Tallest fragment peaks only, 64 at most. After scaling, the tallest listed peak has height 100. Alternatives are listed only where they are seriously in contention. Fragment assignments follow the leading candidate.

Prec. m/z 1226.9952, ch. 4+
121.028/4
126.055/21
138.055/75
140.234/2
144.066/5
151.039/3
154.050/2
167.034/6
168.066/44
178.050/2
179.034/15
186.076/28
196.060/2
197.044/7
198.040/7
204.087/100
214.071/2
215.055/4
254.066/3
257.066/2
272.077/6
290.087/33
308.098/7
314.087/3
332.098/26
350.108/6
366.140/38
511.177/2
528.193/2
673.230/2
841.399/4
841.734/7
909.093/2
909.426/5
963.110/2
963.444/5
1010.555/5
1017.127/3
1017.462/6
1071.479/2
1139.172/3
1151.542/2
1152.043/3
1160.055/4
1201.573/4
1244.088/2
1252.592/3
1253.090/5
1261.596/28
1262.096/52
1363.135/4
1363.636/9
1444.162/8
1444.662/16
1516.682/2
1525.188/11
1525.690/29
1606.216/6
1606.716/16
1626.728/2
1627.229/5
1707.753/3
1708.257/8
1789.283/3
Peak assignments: no assignments
Rank 1: no reliable match

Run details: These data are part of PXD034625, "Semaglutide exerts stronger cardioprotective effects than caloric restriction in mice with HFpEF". The sample material stems from Mus musculus. The sample: material: blood plasma. Proteins were proteolysed with trypsin. Tandem mass spectra were obtained by HCD.